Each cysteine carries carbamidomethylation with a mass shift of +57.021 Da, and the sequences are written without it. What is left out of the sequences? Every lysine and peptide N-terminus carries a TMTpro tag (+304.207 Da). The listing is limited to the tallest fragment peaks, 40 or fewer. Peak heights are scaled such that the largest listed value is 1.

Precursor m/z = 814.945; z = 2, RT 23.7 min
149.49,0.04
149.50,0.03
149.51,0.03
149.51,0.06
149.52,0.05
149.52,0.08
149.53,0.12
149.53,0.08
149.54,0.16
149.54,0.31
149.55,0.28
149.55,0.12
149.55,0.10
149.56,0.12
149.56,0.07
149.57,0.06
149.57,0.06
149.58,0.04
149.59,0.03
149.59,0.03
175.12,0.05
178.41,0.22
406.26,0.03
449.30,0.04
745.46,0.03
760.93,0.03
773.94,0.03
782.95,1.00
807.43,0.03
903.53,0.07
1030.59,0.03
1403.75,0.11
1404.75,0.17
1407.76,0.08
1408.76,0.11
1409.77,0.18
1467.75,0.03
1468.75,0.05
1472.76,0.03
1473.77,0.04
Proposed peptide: TETM(+15.99)TVSSLAIR (90%)
Chemical formula: C62[13C]7H122N16[15N]2O24S; Intensity explained: 27%; Bond coverage: 3 of 11; Taxon: Homo sapiens; Measured neutral mass: 1627.875 Da; Order not fixed by the main ion series: E2-T5, V6-I11
Ions assigned:
149.49,0.04 = n/a
149.50,0.03 = n/a
149.51,0.03 = n/a
149.51,0.06 = n/a
149.52,0.05 = n/a
149.52,0.08 = n/a
149.53,0.12 = n/a
149.53,0.08 = n/a
149.54,0.16 = n/a
149.54,0.31 = n/a
149.55,0.28 = n/a
149.55,0.12 = n/a
149.55,0.10 = n/a
149.56,0.12 = n/a
149.56,0.07 = n/a
149.57,0.06 = n/a
149.57,0.06 = n/a
149.58,0.04 = n/a
149.59,0.03 = n/a
149.59,0.03 = n/a
175.12,0.05 = y1
178.41,0.22 = n/a
406.26,0.03 = b1
449.30,0.04 = n/a
745.46,0.03 = y7
760.93,0.03 = n/a
773.94,0.03 = n/a
782.95,1.00 = prec-CH4SO^2+
807.43,0.03 = n/a
903.53,0.07 = n/a
1030.59,0.03 = y10-CH4SO
1403.75,0.11 = n/a
1404.75,0.17 = n/a
1407.76,0.08 = n/a
1408.76,0.11 = n/a
1409.77,0.18 = n/a
1467.75,0.03 = n/a
1468.75,0.05 = n/a
1472.76,0.03 = n/a
1473.77,0.04 = n/a

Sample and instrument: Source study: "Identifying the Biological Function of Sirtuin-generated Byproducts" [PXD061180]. In terms of species, the sample is from Homo sapiens. Sample conditions: strain: HCT116; material: cell lysate; extract: soluble fraction after 48-58 °C heat gradient; multiplexed treatments: water control, O-acetyl-ADP-ribose, ADP-ribose, nicotinamide, NAD, AMP (1 mM each). Protein digestion was performed with trypsin. Acquisition details: instrument Orbitrap Fusion Lumos, fragmentation HCD.